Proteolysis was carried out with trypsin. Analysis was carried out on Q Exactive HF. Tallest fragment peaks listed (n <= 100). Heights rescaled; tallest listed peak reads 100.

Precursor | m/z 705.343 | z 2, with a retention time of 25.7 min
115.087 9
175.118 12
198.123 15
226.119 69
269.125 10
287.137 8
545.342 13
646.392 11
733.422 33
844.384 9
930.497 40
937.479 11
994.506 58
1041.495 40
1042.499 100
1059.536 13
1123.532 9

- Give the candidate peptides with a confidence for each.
  AGGTEGGM(ox)STGTVLR (confidence 0.90)

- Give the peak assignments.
  y1 at 175.118 | b4-H2O at 269.125 | b4 at 287.137 | y5 at 545.342 | y6 at 646.392 | y7 at 733.422 | y10-CH4SO at 930.497 | y9 at 937.479 | y10 at 994.506 | y11 at 1123.532

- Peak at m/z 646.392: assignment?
  The ion y6 gives the peak at m/z 646.392; it corresponds to the last 6 residues (TGTVLR), charge 1+.

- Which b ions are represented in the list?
  b4.

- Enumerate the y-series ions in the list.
  y1, y5, y6, y7, y9, y10 and y11.

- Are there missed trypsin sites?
  No missed sites.